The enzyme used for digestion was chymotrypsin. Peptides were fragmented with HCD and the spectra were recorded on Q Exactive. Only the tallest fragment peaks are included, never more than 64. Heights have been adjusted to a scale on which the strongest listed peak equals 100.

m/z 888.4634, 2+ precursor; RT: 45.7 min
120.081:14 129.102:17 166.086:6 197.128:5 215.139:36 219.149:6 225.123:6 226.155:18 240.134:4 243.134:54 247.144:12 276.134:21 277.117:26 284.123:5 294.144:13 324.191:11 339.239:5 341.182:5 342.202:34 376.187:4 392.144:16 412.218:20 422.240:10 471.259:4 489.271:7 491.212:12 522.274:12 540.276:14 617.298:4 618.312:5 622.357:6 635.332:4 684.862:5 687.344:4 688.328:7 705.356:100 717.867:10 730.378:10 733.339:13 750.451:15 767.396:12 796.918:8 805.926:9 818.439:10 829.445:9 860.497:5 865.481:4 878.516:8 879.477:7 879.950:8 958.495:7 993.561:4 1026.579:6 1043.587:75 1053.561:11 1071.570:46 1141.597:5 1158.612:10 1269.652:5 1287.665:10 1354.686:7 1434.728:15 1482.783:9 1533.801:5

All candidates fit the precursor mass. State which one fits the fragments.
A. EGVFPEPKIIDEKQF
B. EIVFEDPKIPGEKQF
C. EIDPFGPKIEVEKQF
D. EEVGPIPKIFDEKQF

B fits best. For the b and y ions, the match counts are 6 for A, 22 for B, 9 for C and 6 for D.

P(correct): 0.99
Matched peaks: y6 = 705.356; y9 = 1043.587; b2 = 243.134; b9 = 1071.570; a2 = 215.139; b3 = 342.202; y2-NH3 = 277.117; y2-H2O = 276.134; int(PGEK) = 412.218; int(PK) = 226.155; int(FED) = 392.144; y12 = 1434.728; immonium F = 120.081; int(PGEKQ) = 540.276; b6 = 733.339; y2 = 294.144; int(VF) = 247.144; int(VFED) = 491.212; y13++ = 767.396; b3-H2O = 324.191; b9-H2O = 1053.561; y12++ = 717.867; y3 = 422.240; y11 = 1287.665; y7 = 818.439; y10 = 1158.612; b13 = 1482.783; b14++ = 805.926; b14-H2O++ = 796.918; parent-NH3++ = 879.950; y6-NH3 = 688.328; b12 = 1354.686; b8 = 958.495; b4 = 489.271; b2-H2O = 225.123; int(VF-CO) = 219.149; y1 = 166.086; int(PKIPGE) = 622.357; int(PGE) = 284.123; y11-H2O = 1269.652; b5 = 618.312; int(DPK) = 341.182; int(PKI) = 339.239; y13 = 1533.801; y10-NH3 = 1141.597; y6-H2O = 687.344; y11-H2O++ = 635.332; int(VFE) = 376.187; b4-H2O = 471.259